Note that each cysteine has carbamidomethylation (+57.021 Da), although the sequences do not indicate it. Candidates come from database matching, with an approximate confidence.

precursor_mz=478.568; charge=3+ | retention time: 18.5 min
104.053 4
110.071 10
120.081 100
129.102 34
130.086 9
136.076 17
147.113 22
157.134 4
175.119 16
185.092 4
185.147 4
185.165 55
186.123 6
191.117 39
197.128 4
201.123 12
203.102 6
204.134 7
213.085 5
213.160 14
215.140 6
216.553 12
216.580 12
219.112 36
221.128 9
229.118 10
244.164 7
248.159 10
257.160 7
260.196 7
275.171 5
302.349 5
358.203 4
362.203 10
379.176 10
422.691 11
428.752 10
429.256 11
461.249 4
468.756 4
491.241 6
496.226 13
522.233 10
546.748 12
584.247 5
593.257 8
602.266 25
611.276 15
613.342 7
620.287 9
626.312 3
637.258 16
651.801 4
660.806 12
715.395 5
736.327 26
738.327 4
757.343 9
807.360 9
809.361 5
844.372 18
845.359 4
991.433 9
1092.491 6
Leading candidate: IVETFSHEENTK (0.99)
Modified residues: none
Chemical formula: C62H96N16O23
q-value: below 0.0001
Protein: NADH oxidase lateral transfer candidate/ CoA-disulfide reductase NAD(P)H (QR46_4660, A0A132NMW1)
Residues: 151-162
Neutral mass: 1432.682 Da
Fragment annotation:
110.071 → imm. H
120.081 → imm. F
129.102 → y1-H2O+
130.086 → y1-NH3+
147.113 → y1+
185.165 → a2+
201.123 → int VE-CO
213.160 → b2+
229.118 → int VE
248.159 → y2+
362.203 → y3+
379.176 → y6++
422.691 → y7++
491.241 → y4+
496.226 → y8++
546.748 → y9++
602.266 → y5-H2O+
611.276 → y10++
620.287 → y5+
651.801 → y11-H2O++
660.806 → y11++
757.343 → y6+
844.372 → y7+
991.433 → y8+
1092.491 → y9+
Probably co-isolated: FAVDCSAGK, 2+, precursor 477.72. Ions: y2+ 204.134, b2+ 219.112, y3+ 275.171, y5+ 522.233, y6+ 637.258, y7+ 736.327, y8+ 807.360

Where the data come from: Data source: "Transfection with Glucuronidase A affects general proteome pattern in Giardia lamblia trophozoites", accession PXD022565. Source organism: Giardia duodenalis assemblage B. The sample: strain: WBC6; material: trophozoites; genotype: wild type (untransfected); medium: modified TYI-S-33. The proteins had been digested by trypsin. Instrument = Q Exactive HF; fragmentation = HCD.